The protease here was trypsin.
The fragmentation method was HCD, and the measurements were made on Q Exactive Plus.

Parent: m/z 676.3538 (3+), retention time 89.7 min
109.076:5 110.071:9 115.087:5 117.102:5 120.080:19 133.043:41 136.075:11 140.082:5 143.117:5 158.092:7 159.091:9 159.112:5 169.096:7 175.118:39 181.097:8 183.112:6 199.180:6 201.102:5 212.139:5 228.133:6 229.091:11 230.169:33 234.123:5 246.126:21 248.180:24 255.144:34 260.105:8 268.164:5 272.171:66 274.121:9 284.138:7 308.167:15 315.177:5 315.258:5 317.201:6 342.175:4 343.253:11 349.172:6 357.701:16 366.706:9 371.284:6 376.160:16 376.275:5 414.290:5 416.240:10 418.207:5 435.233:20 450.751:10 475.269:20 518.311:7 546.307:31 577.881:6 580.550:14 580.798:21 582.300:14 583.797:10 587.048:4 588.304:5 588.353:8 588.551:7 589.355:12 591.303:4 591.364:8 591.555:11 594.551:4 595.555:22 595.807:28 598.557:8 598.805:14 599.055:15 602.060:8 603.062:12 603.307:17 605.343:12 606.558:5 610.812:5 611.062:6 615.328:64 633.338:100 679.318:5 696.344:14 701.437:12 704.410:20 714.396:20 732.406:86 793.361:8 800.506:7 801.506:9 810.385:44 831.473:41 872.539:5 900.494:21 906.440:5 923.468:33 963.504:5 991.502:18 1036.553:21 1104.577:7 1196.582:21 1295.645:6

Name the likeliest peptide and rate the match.
[TMT6plex]-SGTASVVC[Carbamidomethyl]LLNNFYPR
Est. probability: 99%
Other possibilities: none in contention

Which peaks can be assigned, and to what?
120.080 imm. F
133.043 imm. C(cam)
136.075 imm. Y
158.092 y1-NH3
175.118 y1
228.133 LN internal
229.091 NN internal
230.169 tag ion
246.126 C[Carbamidomethyl]L-CO internal
255.144 y2-NH3
260.105 VC[Carbamidomethyl] internal
272.171 y2
274.121 C[Carbamidomethyl]L internal
317.201 b1
342.175 LNN internal
376.160 NNF internal
418.207 y3-NH3
435.233 y3
475.269 b3
518.311 a4
546.307 b4
582.300 y4
605.343 a5
615.328 b5-H2O
633.338 b5
679.318 y5-NH3
696.344 y5
704.410 a6
714.396 b6-H2O
732.406 b6
793.361 y6-NH3
810.385 y6
831.473 b7
906.440 y7-NH3
923.468 y7
963.504 a8
991.502 b8
1036.553 y8
1104.577 b9
1196.582 y9
1295.645 y10